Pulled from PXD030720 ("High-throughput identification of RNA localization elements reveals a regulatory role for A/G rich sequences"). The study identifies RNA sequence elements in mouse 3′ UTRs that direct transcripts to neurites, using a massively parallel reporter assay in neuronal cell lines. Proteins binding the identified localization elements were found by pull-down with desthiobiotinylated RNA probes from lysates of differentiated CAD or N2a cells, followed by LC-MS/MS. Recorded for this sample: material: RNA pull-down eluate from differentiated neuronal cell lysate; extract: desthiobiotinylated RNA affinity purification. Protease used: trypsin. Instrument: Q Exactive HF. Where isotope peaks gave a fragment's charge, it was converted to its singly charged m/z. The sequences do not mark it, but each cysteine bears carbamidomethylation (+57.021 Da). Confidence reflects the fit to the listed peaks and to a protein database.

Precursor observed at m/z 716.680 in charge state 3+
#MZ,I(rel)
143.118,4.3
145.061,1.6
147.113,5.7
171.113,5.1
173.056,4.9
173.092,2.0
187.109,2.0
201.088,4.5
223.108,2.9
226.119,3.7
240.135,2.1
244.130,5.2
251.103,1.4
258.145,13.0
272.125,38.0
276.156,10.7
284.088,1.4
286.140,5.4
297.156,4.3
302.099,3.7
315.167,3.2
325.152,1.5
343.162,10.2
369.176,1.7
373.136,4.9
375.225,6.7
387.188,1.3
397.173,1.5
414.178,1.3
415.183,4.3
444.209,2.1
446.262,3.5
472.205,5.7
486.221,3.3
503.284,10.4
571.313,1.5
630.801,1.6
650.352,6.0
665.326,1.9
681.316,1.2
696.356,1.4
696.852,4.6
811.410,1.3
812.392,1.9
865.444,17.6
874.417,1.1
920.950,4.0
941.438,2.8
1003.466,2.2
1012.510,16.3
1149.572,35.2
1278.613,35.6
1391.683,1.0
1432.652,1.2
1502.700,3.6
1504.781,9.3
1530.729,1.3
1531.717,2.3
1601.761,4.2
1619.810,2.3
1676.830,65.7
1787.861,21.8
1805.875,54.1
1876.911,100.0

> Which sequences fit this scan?
GDVAEGDLIEHFSQFGAVEK [confident, 99%]

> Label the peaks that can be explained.
mz,ion
143.118,internal VA-CO
145.061,a2
147.113,y1
171.113,internal VA
173.056,b2
173.092,internal AE-CO
201.088,internal AE
244.130,a3
258.145,y2-H2O
272.125,b3
276.156,y2
284.088,internal EGD-H2O
286.140,internal DVA
302.099,internal EGD
315.167,a4
325.152,b4-H2O
343.162,b4
373.136,internal AEGD
375.225,y3
414.178,internal EHF
415.183,internal DVAE
444.209,a5
446.262,y4
472.205,b5
503.284,y5
630.801,y11-H2O 2+
650.352,y6
696.356,y12 2+
865.444,y8
1012.510,y9
1149.572,y10
1278.613,y11
1504.781,y13
1619.810,y14
1676.830,y15
1787.861,y16-H2O
1805.875,y16
1876.911,y17